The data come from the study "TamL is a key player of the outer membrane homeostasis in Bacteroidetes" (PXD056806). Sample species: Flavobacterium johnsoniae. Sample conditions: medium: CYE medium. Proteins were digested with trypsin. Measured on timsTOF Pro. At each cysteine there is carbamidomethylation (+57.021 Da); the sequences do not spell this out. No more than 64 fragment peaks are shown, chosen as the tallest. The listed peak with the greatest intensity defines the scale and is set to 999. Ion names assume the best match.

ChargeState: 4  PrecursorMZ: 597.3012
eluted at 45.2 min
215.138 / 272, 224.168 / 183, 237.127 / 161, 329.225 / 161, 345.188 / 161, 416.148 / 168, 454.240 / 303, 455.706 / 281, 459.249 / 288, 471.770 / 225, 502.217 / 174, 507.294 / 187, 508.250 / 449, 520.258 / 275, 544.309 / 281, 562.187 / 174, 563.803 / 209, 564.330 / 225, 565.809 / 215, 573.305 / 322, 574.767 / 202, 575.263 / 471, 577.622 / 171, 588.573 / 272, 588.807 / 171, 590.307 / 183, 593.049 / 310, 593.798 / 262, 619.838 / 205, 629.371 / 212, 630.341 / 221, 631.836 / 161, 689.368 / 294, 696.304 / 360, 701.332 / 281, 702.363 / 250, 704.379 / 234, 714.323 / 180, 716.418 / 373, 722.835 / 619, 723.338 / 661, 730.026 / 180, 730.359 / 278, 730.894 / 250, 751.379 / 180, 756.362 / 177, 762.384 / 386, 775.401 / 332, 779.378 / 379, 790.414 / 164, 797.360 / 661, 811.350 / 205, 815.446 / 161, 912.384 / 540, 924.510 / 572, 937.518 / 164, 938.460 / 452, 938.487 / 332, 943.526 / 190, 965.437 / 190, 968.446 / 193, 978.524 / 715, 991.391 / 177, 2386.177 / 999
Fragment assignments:
508.250 → y4
696.304 → y6
797.360 → y7
912.384 → y8
574.767 → y10++
722.835 → y13++
779.378 → y14++
471.770 → b9++
619.838 → b12++
459.249 → b13+++
714.323 → y13-NH3++
924.510 → b9-H2O
593.049 → prec-NH3++++
2386.177 → prec
723.338 → y13++ isotope
Proposed peptide: KADGSLEKLPAQHVDTGMGFER
Certainty: 90%
Modified residues: none | Formula: C102H164N30O34S | Theoretical neutral mass: 2385.1747 Da | Explained intensity: 36% | Bonds covered: 8 of 21 | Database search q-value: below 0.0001 | Source protein: Alanine--tRNA ligase (alaS, A5FIP9) | Position in protein: 220-241 | Measured neutral mass: 2385.176 Da | Order not fixed by the main ion series: K1-K8, P10-Q12, G17-M18, G19-R22